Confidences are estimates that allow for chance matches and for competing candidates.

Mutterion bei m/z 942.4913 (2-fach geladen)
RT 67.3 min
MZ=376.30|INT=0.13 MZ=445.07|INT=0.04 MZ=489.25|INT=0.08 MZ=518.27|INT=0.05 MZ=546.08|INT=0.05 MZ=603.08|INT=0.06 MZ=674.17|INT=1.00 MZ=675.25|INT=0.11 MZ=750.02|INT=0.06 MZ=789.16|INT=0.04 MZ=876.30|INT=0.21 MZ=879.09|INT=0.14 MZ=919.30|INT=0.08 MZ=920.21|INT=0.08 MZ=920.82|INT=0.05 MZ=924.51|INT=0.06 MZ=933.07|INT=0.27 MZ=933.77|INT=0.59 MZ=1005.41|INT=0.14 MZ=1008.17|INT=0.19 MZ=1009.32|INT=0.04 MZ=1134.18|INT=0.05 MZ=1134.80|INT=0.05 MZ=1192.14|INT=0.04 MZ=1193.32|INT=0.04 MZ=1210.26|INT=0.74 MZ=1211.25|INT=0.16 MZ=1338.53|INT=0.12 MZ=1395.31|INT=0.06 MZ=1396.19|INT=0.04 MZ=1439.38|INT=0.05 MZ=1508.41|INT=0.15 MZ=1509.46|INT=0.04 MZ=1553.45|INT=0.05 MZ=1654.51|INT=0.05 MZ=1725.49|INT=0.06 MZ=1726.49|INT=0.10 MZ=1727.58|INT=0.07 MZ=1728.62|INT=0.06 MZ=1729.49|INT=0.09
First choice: (+229.16)-TNTGFEESDGGALK(+229.16) (firm, 99%)
Precursor error: +0.1 ppm
Cleavages seen: 11 of 13
From protein: Serine/threonine-protein phosphatase 6 regulatory ankyrin repeat subunit B (Ankrd44, B2RXR6)
Location: 555-568
Species: Mus musculus
Precursor neutral mass: 1882.968 Da
Fragment assignments: {"376.30": "y1", "445.07": "b2", "489.25": "y2", "518.27": "a3", "546.08": "b3", "603.08": "b4", "674.17": "y5", "675.25": "y5 M+1", "750.02": "b5", "789.16": "y6", "876.30": "y7", "879.09": "b6", "933.07": "precursor-H2O^2+", "1005.41": "y8", "1008.17": "b7", "1009.32": "b7 M+1", "1134.18": "y9", "1192.14": "b9-H2O", "1193.32": "b9-NH3", "1210.26": "b9", "1211.25": "b9 M+1", "1338.53": "y11", "1395.31": "b12", "1396.19": "b12 M+1", "1439.38": "y12", "1508.41": "b13", "1509.46": "b13 M+1", "1553.45": "y13"}

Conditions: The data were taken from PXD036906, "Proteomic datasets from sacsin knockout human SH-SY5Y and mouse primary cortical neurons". Sample: Mus musculus. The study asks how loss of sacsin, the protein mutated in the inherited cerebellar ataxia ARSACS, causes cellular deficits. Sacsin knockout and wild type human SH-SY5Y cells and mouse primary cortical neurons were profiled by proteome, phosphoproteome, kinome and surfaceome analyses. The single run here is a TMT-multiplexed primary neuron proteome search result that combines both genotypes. Proteolytic enzyme: trypsin. Fragmentation type: CID. MS2 resolution: low (0.5 m/z tolerance).